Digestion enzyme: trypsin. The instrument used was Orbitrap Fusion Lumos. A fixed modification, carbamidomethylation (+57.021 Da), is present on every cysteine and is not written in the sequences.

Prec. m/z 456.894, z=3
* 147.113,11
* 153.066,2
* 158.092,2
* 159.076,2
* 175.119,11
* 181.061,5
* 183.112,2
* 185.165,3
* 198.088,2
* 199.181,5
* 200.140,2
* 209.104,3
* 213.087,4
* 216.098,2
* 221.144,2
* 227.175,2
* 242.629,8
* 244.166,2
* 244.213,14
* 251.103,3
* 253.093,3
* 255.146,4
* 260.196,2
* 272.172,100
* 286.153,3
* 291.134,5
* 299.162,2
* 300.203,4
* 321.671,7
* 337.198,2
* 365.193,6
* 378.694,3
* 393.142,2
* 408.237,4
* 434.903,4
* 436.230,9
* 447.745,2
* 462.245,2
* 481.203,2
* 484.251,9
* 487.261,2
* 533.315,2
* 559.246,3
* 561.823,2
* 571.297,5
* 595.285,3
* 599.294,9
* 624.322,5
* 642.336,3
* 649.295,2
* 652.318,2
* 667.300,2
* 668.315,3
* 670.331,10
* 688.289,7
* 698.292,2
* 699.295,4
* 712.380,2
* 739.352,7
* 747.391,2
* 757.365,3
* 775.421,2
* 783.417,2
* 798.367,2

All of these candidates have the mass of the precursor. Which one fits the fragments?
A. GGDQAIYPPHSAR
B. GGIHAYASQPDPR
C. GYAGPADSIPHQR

The peptide is GGIHAYASQPDPR (B).

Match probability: 99%
Fragment annotation: 175.119 y1, 272.172 y2, 484.251 y4, 242.629 y4++, 365.193 b4, 436.230 b5, 599.294 b6, 670.331 b7, 757.365 b8, 158.092 y1-NH3, 255.146 y2-NH3, 595.285 y5-NH3, 652.318 b7-H2O, 739.352 b8-H2O, 200.140 a3, 337.198 a4, 408.237 a5, 571.297 a6, 642.336 a7, 159.076 internal-AS, 198.088 internal-SQ-H2O, 209.104 internal-HA, 213.087 internal-PD, 216.098 internal-SQ